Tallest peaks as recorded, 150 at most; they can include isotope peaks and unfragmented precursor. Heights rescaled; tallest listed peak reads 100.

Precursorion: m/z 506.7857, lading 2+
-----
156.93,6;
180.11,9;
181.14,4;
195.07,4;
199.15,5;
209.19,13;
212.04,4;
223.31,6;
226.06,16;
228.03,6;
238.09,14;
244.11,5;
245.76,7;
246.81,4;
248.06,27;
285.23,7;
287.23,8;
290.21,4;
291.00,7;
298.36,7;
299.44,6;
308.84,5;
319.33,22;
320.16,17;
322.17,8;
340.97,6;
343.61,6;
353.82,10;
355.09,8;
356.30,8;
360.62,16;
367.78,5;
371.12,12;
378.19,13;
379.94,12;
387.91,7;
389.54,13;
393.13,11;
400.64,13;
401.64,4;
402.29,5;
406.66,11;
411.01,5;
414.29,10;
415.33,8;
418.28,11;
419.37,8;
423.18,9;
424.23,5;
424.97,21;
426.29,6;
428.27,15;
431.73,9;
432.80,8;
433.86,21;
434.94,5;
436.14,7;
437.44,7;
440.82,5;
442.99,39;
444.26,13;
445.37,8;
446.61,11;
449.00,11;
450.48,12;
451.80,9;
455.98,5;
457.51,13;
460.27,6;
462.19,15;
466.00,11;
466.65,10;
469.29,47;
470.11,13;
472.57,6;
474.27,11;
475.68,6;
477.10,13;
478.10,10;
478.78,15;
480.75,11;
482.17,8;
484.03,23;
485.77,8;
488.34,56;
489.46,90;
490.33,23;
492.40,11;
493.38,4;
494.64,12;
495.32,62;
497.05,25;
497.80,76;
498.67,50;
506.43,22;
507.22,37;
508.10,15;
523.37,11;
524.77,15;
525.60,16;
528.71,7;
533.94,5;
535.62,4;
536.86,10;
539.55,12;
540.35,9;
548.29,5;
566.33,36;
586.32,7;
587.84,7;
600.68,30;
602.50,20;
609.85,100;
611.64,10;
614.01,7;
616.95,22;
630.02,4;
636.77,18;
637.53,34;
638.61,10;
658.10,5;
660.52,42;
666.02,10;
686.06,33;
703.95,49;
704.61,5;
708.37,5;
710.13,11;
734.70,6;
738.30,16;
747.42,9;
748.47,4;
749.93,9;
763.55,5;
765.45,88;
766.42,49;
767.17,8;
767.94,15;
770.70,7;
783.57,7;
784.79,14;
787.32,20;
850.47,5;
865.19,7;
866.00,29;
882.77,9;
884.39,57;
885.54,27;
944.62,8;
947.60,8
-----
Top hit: KPEALPETK
ID confidence: 95%
Could also be: none in contention
Theoretical neutral mass: 1011.5601 Da
Error: -3.2 ppm
Cleavages seen: 6 of 8
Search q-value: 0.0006
Protein match: SHSP domain-containing protein (Defa_28220, A0ABQ0EC04)
Organism: Desulfovibrio falkowii
Order taken from the database: P6-E7, T8-K9
Assignments:
  248.06 y2 +TK
  474.27 y4 +PE
  787.32 y7 +EAL
  884.39 y8 +P
  442.99 y8++
  226.06 b2 +KP
  355.09 b3 +E
  426.29 b4 +A
  765.45 b7 +LPE
  209.19 b2-NH3
  747.42 b7-H2O
  497.80 precursor-H2O++
  748.47 b7-H2O M+1
  766.42 b7 M+1
  885.54 y8 M+1

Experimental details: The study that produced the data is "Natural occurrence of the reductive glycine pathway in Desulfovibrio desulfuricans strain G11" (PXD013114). In terms of species, the sample is from Desulfovibrio falkowii. Experimental condition: strain: G11 (DSM 7057); material: cells; medium: heterotrophic (acetate/H2/CO2/sulphate); time: late exponential phase. Peptides were generated by digestion with trypsin. Acquisition details: instrument LTQ Orbitrap, fragmentation CID. Fragment masses are of low resolution, good to about 0.5 m/z.